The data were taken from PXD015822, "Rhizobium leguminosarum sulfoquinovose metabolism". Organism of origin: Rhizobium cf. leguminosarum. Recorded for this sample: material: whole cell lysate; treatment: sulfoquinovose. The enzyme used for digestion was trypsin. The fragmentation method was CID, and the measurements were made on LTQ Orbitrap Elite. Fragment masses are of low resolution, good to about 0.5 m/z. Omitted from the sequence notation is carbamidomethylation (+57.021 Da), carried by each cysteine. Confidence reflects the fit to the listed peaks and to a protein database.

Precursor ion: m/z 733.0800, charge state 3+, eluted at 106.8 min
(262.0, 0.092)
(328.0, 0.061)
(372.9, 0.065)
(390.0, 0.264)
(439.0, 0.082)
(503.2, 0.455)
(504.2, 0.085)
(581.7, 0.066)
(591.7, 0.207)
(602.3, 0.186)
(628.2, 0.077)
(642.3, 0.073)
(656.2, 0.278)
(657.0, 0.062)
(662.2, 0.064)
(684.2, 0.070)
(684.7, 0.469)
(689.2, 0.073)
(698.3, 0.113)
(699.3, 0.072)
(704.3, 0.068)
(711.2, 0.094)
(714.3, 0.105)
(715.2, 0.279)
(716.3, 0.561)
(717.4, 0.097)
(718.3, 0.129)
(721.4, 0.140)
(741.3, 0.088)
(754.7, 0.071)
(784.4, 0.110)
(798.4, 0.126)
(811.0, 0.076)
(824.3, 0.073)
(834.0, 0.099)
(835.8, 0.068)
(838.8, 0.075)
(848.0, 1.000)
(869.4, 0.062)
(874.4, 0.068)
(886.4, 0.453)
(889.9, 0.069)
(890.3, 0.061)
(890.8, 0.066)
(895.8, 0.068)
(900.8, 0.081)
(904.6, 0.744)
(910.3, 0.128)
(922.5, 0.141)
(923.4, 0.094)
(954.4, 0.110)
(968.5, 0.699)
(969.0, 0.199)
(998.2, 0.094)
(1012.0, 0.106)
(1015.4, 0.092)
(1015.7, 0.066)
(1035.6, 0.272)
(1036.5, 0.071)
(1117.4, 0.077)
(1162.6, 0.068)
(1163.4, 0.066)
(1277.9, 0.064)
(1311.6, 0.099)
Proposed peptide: IVDRPDILIFEGINVLQSR
Confidence: toss-up
Alternative assignments: LVDRPDILIFEGINVLQSR - toss-up
I/L variants: identical fragment masses.
Observed mass: 2196.218 Da
Peak identities for the leading candidate: 262.0: y2, 390.0: y3, 503.2: y4, 602.3: y5, 716.3: y6, 886.4: y8, 1015.4: y9, 1162.6: y10, 581.7: y10^2, 328.0: b3, 922.5: b8, 1035.6: b9, 591.7: b10^2, 1311.6: b11, 656.2: b11^2, 684.7: b12^2, 741.3: b13^2, 798.4: b14^2, 848.0: b15^2, 904.6: b16^2, 968.5: b17^2, 1012.0: b18^2, 698.3: y6-H2O, 869.4: y8-NH3, 504.2: y4 M+1, 717.4: y6 M+1, 923.4: b8 M+1, 1036.5: b9 M+1